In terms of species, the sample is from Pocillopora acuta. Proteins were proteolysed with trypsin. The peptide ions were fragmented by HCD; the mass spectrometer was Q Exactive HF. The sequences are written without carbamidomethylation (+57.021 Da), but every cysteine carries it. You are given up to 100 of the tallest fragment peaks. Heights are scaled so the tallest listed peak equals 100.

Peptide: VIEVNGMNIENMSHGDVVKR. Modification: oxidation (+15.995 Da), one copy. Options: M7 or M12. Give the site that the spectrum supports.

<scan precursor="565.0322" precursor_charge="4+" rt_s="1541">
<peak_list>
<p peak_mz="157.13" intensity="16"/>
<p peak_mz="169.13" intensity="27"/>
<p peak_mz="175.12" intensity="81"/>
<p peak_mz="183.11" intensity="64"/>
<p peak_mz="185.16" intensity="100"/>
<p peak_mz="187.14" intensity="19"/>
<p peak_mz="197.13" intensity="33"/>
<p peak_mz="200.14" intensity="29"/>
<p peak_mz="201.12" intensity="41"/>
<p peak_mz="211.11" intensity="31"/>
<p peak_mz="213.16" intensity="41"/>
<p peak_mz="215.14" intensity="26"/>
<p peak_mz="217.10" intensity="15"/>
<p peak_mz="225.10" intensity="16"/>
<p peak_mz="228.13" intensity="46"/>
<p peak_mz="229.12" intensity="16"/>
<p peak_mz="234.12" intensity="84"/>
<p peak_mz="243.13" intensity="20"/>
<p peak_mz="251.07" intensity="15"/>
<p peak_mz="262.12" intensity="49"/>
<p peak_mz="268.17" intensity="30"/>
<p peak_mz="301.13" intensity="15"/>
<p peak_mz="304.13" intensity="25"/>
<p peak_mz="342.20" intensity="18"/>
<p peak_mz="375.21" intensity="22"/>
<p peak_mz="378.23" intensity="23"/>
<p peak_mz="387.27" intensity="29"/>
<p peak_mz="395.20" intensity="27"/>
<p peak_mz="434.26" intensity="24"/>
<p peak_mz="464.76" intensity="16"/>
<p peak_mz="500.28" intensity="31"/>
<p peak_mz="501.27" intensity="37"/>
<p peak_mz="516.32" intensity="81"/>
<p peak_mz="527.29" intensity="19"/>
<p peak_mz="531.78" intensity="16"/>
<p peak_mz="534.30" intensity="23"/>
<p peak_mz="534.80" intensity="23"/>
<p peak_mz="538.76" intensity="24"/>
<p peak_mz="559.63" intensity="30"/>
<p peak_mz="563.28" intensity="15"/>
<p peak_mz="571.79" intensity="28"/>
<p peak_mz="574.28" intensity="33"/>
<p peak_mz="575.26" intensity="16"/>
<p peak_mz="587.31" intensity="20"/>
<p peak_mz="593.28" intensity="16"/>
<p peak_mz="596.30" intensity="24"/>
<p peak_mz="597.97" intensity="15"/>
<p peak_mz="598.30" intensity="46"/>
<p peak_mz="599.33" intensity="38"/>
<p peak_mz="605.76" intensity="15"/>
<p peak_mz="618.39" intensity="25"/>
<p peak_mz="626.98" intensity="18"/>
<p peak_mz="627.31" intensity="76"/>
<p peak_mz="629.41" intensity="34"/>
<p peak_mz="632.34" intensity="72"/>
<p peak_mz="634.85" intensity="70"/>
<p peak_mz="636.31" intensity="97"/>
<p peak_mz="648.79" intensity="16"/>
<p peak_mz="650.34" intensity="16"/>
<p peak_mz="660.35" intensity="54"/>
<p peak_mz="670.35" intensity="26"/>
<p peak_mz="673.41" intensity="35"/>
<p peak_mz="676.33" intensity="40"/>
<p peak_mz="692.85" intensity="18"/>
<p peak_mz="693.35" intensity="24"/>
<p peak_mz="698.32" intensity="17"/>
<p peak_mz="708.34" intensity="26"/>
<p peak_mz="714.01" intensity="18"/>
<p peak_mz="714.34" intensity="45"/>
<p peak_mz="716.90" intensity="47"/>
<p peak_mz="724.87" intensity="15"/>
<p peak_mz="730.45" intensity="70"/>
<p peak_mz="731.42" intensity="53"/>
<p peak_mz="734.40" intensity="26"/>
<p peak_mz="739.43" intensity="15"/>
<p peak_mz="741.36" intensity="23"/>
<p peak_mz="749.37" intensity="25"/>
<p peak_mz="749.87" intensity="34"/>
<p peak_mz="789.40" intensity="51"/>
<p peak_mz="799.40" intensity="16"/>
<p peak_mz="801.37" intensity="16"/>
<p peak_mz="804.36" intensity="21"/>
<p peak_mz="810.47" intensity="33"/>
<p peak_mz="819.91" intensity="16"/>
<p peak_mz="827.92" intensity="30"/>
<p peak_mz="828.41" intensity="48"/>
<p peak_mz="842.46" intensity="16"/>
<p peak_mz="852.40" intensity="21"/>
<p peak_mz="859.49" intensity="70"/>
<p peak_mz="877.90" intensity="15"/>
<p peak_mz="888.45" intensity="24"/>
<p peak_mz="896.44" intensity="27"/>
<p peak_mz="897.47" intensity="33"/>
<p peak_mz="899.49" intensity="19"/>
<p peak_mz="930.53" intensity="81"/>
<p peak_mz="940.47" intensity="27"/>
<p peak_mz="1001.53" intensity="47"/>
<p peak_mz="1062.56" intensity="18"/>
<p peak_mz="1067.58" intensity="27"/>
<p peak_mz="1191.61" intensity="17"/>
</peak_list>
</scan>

ion(s): y10^2+ at 571.79, y11^2+ at 636.31 and y13^2+ at 749.87 | fits: M7 | does not fit: M12. The site is M7, that is, VIEVNGM[Oxidation]NIENMSHGDVVKR.

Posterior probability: 99%
Marked peaks:
* 175.12 = y1
* 185.16 = a2
* 213.16 = b2
* 342.20 = b3
* 563.28 = y10-NH3^2+
* 571.79 = y10^2+
* 627.31 = y11-H2O^2+
* 636.31 = y11^2+
* 673.41 = y6
* 692.85 = y12^2+
* 693.35 = y12^2+ M+1
* 741.36 = b7-H2O
* 749.87 = y13^2+
* 810.47 = y7
* 897.47 = y8